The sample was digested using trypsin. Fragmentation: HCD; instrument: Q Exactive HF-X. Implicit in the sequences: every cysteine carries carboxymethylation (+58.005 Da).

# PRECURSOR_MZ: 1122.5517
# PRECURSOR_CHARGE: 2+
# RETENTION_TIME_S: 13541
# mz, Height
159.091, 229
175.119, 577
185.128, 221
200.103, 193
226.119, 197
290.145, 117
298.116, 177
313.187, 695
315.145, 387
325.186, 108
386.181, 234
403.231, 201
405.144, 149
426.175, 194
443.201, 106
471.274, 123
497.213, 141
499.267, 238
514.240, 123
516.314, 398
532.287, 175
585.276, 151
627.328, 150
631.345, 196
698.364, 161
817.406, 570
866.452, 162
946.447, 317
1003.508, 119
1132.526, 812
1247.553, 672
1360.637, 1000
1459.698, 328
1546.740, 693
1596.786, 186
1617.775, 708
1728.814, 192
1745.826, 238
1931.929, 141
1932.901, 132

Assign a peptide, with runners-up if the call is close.
IAQWQASVLDWEGEDILDR
Reliability: very strong
Runners-up: none in contention

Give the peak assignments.
175.119 -> y1, 290.145 -> y2, 403.231 -> y3, 516.314 -> y4, 631.345 -> y5, 817.406 -> y7, 946.447 -> y8, 1132.526 -> y9, 1247.553 -> y10, 1360.637 -> y11, 1459.698 -> y12, 1546.740 -> y13, 1617.775 -> y14, 1745.826 -> y15, 1931.929 -> y16, 185.128 -> b2, 313.187 -> b3, 499.267 -> b4, 627.328 -> b5, 698.364 -> b6, 866.452 -> b8-H2O, 471.274 -> a4, 200.103 -> AQ internal, 315.145 -> QW internal, 386.181 -> AQW internal, 443.201 -> QWQ internal, 514.240 -> AQWQ internal, 159.091 -> imm W

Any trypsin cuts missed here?
No missed sites.

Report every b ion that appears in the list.
b2, b3, b4, b5 and b6.